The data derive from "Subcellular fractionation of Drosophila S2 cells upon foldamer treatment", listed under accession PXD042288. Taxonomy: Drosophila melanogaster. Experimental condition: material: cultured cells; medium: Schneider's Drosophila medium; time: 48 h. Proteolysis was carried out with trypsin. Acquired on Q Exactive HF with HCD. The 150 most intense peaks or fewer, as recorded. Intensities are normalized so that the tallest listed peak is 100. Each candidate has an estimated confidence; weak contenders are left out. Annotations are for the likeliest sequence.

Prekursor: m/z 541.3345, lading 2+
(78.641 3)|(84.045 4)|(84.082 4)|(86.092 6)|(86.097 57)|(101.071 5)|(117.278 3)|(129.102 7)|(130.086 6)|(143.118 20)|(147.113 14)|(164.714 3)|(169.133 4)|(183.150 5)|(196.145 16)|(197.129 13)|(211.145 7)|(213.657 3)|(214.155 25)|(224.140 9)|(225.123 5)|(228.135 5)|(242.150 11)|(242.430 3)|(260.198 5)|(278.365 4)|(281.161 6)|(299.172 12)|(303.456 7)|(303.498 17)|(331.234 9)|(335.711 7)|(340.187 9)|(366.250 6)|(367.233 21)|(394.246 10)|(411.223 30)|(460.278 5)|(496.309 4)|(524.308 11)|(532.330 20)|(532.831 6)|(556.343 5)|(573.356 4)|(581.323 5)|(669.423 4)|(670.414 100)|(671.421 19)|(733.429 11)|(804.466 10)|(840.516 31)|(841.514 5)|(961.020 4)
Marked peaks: 84.05 is E-H2O immonium, 84.08 is K-NH3 immonium, 86.10 is L/I immonium, 101.07 is a1, 129.10 is y1-H2O, 130.09 is y1-NH3, 147.11 is y1, 183.15 is internal-IP-CO, 211.15 is internal-IP, 214.16 is a2, 224.14 is b2-H2O, 225.12 is b2-NH3, 242.15 is b2, 260.20 is y2, 281.16 is b3-H2O, 299.17 is b3, 331.23 is y3, 335.71 is y6^2+, 340.19 is internal-PLE, 394.25 is b4-H2O, 411.22 is internal-PLEA, 460.28 is y4, 524.31 is internal-PLEAI, 532.33 is precursor-H2O^2+, 532.83 is precursor-H2O^2+ isotope, 573.36 is y5, 670.41 is y6, 671.42 is y6 isotope, 733.43 is b7-H2O, 804.47 is b8-H2O, 840.52 is y8, 841.51 is y8 isotope
Sequence: QLGIPLEAIK (99%)
Formula: C50H88N12O14 | Precursor mass error: +0.1 ppm | Matched intensity: 75% | Bonds covered: 8 of 9 | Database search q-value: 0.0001 | Protein match: Pyridoxal-dependent decarboxylase domain-containing protein 1 (Dmel\CG1486, Q9VRG8) | Protein positions: 227-236